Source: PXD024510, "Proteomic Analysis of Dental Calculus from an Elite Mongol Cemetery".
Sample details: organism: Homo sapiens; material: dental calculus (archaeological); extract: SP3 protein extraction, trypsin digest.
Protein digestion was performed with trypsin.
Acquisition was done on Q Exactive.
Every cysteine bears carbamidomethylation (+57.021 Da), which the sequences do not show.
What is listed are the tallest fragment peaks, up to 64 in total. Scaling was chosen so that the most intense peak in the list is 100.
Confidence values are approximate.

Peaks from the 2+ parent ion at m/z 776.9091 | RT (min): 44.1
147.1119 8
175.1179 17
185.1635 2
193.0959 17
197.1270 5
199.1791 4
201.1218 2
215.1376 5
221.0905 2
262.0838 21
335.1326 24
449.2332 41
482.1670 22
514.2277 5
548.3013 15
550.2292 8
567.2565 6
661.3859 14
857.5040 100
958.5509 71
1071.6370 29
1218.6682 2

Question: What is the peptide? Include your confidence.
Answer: GYNM[Oxidation]ITPVLVSNTK [0.99]

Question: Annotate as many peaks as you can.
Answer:
857.5040,y8
958.5509,y9
449.2332,y4
1071.6370,y10
335.1326,b3
482.1670,b4
262.0838,int. NM[Oxidation]
193.0959,a2
548.3013,y5
661.3859,y6
147.1119,y1
215.1376,int. IT
197.1270,int. PV
221.0905,b2
1218.6682,y11

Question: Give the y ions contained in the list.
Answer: y1, y4, y5, y6, y8, y9, y10 and y11.

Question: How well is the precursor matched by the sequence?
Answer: From the calculated m/z, 776.9056, an error of +4.5 ppm follows.

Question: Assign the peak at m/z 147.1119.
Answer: At m/z 147.1119 the ion is y1, which denotes the last residue (K), charge 1+.

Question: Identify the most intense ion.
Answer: The signal at m/z 857.5040 corresponds to y8, namely the last 8 residues (PVLVSNTK), charge 1+.